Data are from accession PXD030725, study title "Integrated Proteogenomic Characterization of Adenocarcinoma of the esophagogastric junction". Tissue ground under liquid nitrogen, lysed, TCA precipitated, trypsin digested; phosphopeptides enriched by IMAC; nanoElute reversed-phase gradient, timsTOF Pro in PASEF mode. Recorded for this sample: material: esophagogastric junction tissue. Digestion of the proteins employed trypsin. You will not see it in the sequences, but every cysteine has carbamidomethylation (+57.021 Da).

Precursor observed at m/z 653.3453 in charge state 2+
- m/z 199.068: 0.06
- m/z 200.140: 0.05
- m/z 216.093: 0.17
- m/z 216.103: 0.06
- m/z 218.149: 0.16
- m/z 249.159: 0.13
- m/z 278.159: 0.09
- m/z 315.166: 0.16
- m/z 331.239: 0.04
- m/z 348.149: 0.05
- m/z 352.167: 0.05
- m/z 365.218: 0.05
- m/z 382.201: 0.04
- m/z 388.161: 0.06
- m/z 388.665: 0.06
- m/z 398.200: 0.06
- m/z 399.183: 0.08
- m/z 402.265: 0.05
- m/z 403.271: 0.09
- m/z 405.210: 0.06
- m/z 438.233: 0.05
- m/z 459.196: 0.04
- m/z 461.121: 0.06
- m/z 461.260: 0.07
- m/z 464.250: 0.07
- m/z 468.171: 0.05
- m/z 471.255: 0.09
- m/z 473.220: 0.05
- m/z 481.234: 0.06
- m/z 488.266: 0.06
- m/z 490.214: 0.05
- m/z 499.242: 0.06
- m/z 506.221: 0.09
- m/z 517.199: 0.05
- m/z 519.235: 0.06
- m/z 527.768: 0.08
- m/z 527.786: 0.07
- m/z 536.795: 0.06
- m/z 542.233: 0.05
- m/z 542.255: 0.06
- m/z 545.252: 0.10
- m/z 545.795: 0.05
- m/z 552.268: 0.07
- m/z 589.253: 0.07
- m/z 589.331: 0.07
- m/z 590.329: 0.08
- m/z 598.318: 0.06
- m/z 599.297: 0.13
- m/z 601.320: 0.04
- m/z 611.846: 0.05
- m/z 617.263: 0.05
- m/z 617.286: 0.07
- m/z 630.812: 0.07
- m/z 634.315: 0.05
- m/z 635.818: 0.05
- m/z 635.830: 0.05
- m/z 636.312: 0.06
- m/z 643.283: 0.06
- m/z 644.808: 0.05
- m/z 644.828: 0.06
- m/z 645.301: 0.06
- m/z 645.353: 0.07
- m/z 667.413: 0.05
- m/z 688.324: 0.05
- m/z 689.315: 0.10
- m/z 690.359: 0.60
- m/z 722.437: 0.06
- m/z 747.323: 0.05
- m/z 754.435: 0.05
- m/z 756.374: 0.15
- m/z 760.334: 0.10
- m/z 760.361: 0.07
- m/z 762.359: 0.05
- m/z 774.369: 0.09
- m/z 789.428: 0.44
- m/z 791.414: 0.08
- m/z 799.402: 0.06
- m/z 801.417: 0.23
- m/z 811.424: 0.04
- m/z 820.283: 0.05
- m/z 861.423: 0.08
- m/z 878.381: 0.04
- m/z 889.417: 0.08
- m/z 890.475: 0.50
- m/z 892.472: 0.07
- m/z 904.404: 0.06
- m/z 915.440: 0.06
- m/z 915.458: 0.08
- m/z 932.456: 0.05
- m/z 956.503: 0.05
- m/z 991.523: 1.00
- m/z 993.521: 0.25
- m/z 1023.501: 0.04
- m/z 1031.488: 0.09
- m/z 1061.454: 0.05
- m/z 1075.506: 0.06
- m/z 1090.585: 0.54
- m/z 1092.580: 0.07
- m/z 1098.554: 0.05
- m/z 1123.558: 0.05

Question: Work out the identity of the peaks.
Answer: {"y2 +AK": 218.15, "y3 +L": 331.24, "y4 +A": 402.27, "y6 +CQ": 690.36, "y7 +V": 789.43, "y8 +T": 890.48, "y9 +T": 991.52, "y10 +V": 1090.59, "y10^2": 545.80, "b3 +SQV": 315.17, "b8": 904.40, "y2-H2O": 200.14, "y10-H2O^2": 536.80, "y11-NH3^2": 601.32, "b2-NH3": 199.07, "b4-H2O": 398.20, "b4-NH3": 399.18, "b5-H2O": 499.24, "b6-H2O": 598.32, "b6-NH3": 599.30, "p-NH3^2": 644.83, "int(VCQ)": 388.16, "int(CQAL)": 473.22}

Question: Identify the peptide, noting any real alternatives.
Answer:
  SQVTTVCQALAK, secure, 99%

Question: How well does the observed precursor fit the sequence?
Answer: The calculated m/z comes out at 653.3452, for an error of +0.2 ppm.